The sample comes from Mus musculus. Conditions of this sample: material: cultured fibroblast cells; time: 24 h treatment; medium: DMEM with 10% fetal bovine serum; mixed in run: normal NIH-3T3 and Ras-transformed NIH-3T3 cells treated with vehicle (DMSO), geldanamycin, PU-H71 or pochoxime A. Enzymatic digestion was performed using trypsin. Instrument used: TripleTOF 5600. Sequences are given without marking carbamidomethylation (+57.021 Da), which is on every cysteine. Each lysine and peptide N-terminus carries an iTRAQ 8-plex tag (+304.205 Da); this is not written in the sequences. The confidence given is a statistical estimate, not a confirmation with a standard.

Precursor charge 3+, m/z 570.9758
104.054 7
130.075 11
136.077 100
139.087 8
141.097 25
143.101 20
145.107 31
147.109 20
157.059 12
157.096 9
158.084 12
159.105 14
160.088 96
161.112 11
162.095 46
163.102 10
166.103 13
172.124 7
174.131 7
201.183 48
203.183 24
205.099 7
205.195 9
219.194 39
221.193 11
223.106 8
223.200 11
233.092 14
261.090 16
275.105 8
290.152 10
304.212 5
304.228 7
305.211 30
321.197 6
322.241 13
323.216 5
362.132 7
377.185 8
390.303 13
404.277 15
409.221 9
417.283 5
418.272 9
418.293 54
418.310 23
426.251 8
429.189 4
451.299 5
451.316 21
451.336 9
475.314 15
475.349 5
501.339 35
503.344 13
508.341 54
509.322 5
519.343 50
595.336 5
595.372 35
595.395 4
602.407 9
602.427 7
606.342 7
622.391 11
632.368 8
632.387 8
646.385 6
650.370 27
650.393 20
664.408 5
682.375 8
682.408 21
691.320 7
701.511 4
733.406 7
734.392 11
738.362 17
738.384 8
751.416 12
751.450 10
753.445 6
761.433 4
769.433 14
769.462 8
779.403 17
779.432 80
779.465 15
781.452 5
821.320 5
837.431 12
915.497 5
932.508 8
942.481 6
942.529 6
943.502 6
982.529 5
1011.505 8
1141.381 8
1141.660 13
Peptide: ITMEYSSSGK
Confidence in the match: almost certain, 99%
Mods: only the fixed ones
Calculated monoisotopic mass: 1709.9119 Da
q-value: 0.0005
Protein match: G-rich sequence factor 1 (Grsf1, Q8C5Q4)
Taxon: Mus musculus
Observed mass: 1709.906 Da
Order not shown by the fragments: none
Peaks accounted for:
104.05  immonium M
136.08  immonium Y
305.21  cleaved tag
390.30  a1
418.29  b1
451.32  y1
501.34  b2-H2O
508.34  y2
519.34  b2
595.37  y3
622.39  a3
632.37  b3-H2O
650.39  b3
682.41  y4
751.42  y5-H2O
769.43  y5
779.43  b4
932.51  y6
942.48  b5
1011.51  b6-H2O